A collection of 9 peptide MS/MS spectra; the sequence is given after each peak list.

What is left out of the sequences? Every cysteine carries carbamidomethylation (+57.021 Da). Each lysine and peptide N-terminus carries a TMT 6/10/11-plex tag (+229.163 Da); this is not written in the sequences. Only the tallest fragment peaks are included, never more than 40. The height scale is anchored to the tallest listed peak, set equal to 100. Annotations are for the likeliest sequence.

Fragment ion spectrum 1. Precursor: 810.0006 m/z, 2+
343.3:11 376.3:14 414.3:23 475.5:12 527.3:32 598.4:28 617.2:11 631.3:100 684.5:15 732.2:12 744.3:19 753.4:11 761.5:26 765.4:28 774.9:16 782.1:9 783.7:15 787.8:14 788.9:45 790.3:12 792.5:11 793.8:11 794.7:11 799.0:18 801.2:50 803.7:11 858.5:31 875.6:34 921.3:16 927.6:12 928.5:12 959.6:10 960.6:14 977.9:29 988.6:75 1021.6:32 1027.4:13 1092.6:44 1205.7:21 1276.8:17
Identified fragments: 376.3 (y1); 631.3 (y4); 858.5 (y6); 1021.6 (y7); 1092.6 (y8); 1205.7 (y9); 1276.8 (y10); 343.3 (b1); 414.3 (b2); 527.3 (b3); 598.4 (b4); 761.5 (b5); 875.6 (b6); 988.6 (b7); 960.6 (a7); 801.2 (precursor-H2O^2)
Possible peptides:
1. IAIAYNLPGTK (secure, 99%)
PTMs: only the fixed ones
Elemental formula: C70[13C]8H129N15[15N]2O19
Neutral mass: 1617.987 Da

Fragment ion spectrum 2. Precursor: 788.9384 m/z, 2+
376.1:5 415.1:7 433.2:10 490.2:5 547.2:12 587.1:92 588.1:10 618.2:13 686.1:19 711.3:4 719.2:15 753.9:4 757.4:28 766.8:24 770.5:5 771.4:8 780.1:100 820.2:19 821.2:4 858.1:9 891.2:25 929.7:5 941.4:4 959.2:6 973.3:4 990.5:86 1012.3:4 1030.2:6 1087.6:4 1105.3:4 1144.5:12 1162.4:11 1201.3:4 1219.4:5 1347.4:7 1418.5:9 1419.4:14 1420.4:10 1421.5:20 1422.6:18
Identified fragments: 376.1 (y1); 433.2 (y2); 547.2 (y3); 618.2 (y4); 719.2 (y5); 820.2 (y6); 891.2 (y7); 990.5 (y8); 1105.3 (y9); 1162.4 (y10); 587.1 (b4); 686.1 (b5); 757.4 (b6); 858.1 (b7); 959.2 (b8); 1030.2 (b9); 1201.3 (b11); 973.3 (y8-NH3); 1087.6 (y9-H2O); 941.4 (b8-H2O); 1012.3 (b9-H2O); 1144.5 (b10 or y10-H2O); 780.1 (precursor-H2O^2); 588.1 (b4+i); 821.2 (y6+i)
Possible peptides:
1. GQGDVATTANGK (secure, 99%)
PTMs: only the fixed ones
Elemental formula: C60[13C]8H115N17[15N]2O23
Neutral mass: 1575.862 Da

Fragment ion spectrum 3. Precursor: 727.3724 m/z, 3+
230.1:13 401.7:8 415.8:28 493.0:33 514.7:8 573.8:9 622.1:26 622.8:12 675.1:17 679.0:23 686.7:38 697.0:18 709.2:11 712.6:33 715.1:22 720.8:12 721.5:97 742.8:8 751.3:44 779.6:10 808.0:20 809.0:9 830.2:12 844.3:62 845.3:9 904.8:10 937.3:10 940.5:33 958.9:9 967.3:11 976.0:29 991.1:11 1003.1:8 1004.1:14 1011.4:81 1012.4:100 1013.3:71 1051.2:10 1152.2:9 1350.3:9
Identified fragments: 493.0 (y4); 679.0 (y6); 808.0 (y7); 937.3 (y8); 1051.2 (y9); 1152.2 (y10); 1350.3 (y12); 904.8 (y14^2); 940.5 (y15^2); 830.2 (b4); 415.8 (b4^2); 514.7 (b6^2); 622.8 (b8^2); 686.7 (b9^2); 751.3 (b10^2); 779.6 (b11^2); 844.3 (b12^2); 1003.1 (b15^2); 1011.4 (b6-NH3); 958.9 (b14-H2O^2); 721.5 (precursor-H2O^3); 809.0 (y7+i)
Possible peptides:
1. AATKPTTNEEGESCAR (secure, 99%)
PTMs: only the fixed ones
Elemental formula: C83[13C]8H152N24[15N]2O33S
Neutral mass: 2179.095 Da

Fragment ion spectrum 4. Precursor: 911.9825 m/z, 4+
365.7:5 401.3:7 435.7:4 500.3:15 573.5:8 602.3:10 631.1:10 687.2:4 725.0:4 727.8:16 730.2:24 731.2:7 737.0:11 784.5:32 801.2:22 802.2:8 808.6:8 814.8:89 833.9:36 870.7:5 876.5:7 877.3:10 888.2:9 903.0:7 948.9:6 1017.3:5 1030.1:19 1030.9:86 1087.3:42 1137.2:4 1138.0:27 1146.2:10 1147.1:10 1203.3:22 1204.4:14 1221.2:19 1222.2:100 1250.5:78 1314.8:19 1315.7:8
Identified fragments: 1030.9 (y19^2); 687.2 (y19^3); 1087.3 (y20^2); 1138.0 (y21^2); 1222.2 (y23^2); 814.8 (y23^3); 1250.5 (y24^2); 833.9 (y24^3); 1314.8 (y25^2); 948.9 (y27^3); 631.1 (b4); 730.2 (b5); 365.7 (b5^2); 801.2 (b6); 401.3 (b6^2); 888.2 (b7); 1017.3 (b8); 1203.3 (b10); 602.3 (b10^2); 1146.2 (b21-H2O^2 or b9); 731.2 (b5+i); 802.2 (b6+i); 1204.4 (b10+i)
Possible peptides:
1. TQTAVASEEGPATLPEAEALLAQHAALRGEVER (probable, 90%)
PTMs: only the fixed ones
Elemental formula: C153[13C]4H259N44[15N]O54
Neutral mass: 3643.901 Da

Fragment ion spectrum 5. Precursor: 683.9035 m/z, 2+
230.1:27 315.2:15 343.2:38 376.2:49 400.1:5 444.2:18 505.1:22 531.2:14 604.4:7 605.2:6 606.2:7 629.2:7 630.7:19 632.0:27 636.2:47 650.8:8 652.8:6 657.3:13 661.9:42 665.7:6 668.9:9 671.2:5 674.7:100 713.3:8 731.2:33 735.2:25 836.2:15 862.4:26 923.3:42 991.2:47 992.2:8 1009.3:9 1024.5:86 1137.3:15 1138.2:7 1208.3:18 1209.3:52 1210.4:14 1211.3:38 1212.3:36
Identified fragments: 376.2 (y1); 505.1 (y2); 636.2 (y3); 735.2 (y4); 836.2 (y5); 923.3 (y6); 1024.5 (y7); 343.2 (b1); 444.2 (b2); 531.2 (b3); 632.0 (b4); 731.2 (b5); 862.4 (b6); 991.2 (b7); 713.3 (b5-H2O); 315.2 (a1); 604.4 (a4); 674.7 (precursor-H2O^2); 992.2 (b7+i)
Possible peptides:
1. LTSTVMEK (secure, 99%)
PTMs: only the fixed ones
Elemental formula: C54[13C]8H109N11[15N]2O18S
Neutral mass: 1365.792 Da

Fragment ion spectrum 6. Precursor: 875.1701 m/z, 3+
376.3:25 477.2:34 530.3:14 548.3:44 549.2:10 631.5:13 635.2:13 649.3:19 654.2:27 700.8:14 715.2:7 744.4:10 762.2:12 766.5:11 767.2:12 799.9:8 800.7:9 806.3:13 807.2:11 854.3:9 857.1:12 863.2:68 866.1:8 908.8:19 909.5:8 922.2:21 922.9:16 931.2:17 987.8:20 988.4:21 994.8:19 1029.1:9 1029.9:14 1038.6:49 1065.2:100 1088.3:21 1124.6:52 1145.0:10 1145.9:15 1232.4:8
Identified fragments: 376.3 (y1); 477.2 (y2); 548.3 (y3); 649.3 (y4); 762.2 (y5); 715.2 (b5); 988.4 (b16^2); 1038.6 (b17^2); 1124.6 (b19^2); 530.3 (y3-H2O); 744.4 (y5-H2O); 700.8 (b11-H2O^2); 866.1 (b14-H2O^2); 1065.2 (b18-H2O^2); 549.2 (y3+i)
Possible peptides:
1. DGVTLYLLQSVDQSLLTATK (probable, 90%)
PTMs: only the fixed ones
Elemental formula: C112[13C]8H201N25[15N]2O37
Neutral mass: 2622.488 Da

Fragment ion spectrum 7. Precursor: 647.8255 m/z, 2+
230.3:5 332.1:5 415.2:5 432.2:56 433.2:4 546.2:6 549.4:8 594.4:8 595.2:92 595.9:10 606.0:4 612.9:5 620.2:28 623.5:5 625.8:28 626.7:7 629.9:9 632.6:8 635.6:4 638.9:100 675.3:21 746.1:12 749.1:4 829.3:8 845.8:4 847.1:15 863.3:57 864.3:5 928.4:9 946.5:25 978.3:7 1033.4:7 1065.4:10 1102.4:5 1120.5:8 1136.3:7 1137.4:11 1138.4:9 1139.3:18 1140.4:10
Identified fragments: 549.4 (y5); 620.2 (y6); 749.1 (y7); 863.3 (y8); 978.3 (y9); 432.2 (b2); 546.2 (b3); 675.3 (b4); 746.1 (b5); 847.1 (b6); 946.5 (b7); 1033.4 (b8); 1120.5 (b9); 332.1 (y3-NH3); 829.3 (b6-H2O); 928.4 (b7-H2O); 1102.4 (b9-H2O); 638.9 (precursor-H2O^2); 433.2 (b2+i); 864.3 (y8+i)
Possible peptides:
1. SDNEATVSSR (secure, 99%)
PTMs: only the fixed ones
Elemental formula: C48[13C]4H88N15[15N]O22
Neutral mass: 1293.636 Da

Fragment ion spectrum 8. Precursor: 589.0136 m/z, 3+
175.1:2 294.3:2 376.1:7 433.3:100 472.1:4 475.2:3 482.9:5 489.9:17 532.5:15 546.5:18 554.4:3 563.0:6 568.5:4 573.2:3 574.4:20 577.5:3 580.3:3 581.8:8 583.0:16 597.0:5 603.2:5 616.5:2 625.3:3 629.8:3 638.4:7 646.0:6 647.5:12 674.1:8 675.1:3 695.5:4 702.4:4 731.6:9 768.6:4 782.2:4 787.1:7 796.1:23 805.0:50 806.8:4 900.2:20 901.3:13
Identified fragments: 472.1 (y4); 573.2 (y5); 674.1 (y6); 787.1 (y7); 900.2 (y8); 433.3 (b3^2); 489.9 (b4^2); 546.5 (b5^2); 647.5 (b7^2); 731.6 (b9^2); 796.1 (b10^2); 583.0 (precursor-H2O^3); 675.1 (y6+i); 901.3 (y8+i)
Possible peptides:
1. KYDIITTPAER (secure, 99%)
PTMs: only the fixed ones
Elemental formula: C74[13C]8H135N17[15N]2O23
Neutral mass: 1764.019 Da

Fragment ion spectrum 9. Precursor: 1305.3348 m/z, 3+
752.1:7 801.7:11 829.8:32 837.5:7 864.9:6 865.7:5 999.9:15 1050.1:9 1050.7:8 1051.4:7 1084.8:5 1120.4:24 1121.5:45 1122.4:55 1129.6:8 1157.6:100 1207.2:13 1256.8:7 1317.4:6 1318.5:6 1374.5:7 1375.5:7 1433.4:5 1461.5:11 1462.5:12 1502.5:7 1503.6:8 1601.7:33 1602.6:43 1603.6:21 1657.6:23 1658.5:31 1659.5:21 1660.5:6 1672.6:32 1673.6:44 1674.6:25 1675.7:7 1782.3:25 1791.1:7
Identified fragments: 1317.4 (y12); 1374.5 (y13); 1461.5 (y14); 1657.6 (y16); 829.8 (y16^2); 864.9 (y17^2); 1121.5 (y22^2); 1658.5 (y34^2); 1502.5 (b14); 1601.7 (b15); 1672.6 (b16); 1050.1 (b20^2 or y9); 1120.4 (b22-H2O^2 or b22-NH3^2); 1375.5 (y13+i); 1462.5 (y14+i); 1503.6 (b14+i)
Possible peptides:
1. LASPSGSTSSGLEVVAPEVTSAPVSGPGILDDSATICR (probable, 90%)
PTMs: only the fixed ones
Elemental formula: C163[13C]4H278N43[15N]O61S
Neutral mass: 3912.983 Da

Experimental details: Sample: Mus musculus. enzyme=trypsin. How were the ions fragmented? By CID. Fragment masses are of low resolution, good to about 0.5 m/z.